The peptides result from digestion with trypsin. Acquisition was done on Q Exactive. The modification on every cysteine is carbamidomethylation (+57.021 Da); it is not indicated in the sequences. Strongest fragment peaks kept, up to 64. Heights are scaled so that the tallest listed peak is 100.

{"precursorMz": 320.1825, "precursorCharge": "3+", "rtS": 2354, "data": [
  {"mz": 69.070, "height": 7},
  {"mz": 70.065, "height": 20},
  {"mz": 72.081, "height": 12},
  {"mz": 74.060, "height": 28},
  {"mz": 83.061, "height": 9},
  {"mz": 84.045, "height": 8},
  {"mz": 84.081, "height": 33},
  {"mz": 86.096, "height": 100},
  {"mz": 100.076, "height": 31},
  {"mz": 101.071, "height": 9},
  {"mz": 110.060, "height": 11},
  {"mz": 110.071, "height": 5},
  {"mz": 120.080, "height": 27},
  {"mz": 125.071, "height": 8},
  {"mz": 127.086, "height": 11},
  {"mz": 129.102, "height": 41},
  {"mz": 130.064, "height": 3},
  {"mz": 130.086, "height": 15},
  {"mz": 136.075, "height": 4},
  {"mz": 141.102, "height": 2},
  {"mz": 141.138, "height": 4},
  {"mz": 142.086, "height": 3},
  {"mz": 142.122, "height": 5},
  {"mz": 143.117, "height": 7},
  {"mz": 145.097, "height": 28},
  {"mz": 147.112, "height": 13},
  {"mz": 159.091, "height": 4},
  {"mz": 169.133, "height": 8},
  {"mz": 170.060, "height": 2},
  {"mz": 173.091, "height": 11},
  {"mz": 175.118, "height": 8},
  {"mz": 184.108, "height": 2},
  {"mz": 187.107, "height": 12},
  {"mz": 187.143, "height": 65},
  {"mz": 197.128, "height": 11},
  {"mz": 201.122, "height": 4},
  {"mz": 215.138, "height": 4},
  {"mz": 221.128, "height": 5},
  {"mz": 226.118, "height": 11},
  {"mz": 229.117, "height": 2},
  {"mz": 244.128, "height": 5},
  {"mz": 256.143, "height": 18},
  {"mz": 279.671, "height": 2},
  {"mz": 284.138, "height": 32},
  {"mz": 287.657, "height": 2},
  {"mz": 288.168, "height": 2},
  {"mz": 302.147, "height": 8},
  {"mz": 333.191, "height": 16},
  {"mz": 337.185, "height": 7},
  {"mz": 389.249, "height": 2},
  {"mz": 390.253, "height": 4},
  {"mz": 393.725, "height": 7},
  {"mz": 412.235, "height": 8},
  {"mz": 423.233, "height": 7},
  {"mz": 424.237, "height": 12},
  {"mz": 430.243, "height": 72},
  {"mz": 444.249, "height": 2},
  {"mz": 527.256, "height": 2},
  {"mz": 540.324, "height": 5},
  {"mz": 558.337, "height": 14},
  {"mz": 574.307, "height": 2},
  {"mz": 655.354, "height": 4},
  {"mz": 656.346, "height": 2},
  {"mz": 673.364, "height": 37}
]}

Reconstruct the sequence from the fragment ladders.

The precursor has m/z 320.1825 and charge 3+, which gives a neutral mass of 957.526 Da.

From the C-terminus, the y series, with water plus one proton (19.018) as its origin:
y1 147.112: +128.094 = K
y2 333.191: +186.079 = W
y3 430.243: +97.052 = P
y4 558.337: +128.094 = K
y5 673.364: +115.027 = D
How far from the last y ion to MH+? 285.17 = an open gap

Reading, N- to C-terminus: <gap 285.17>DKPWK (unresolved stretches are given as masses).

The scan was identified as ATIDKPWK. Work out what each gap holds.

- ATI: calculated 285.169, observed 285.17
The peptide's calculated mass is 957.528 Da.

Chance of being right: 99%
Peak assignments: 70.065 = immonium P, 74.060 = y1 2+, 84.081 = immonium K-NH3, 86.096 = immonium L/I, 129.102 = y1-H2O, 130.086 = y1-NH3, 145.097 = a2, 147.112 = y1, 159.091 = immonium W, 173.091 = b2, 187.143 = internal TI-CO, 197.128 = internal TI-H2O, 201.122 = internal ID-CO, 215.138 = internal TI, 229.117 = internal ID, 244.128 = internal DK, 256.143 = b5-H2O 2+, 279.671 = y4 2+, 284.138 = internal PW, 333.191 = y2, 337.185 = y5 2+, 393.725 = y6 2+, 412.235 = y3-H2O, 430.243 = y3, 444.249 = y7 2+, 527.256 = internal DKPW, 540.324 = y4-H2O, 558.337 = y4, 655.354 = y5-H2O, 673.364 = y5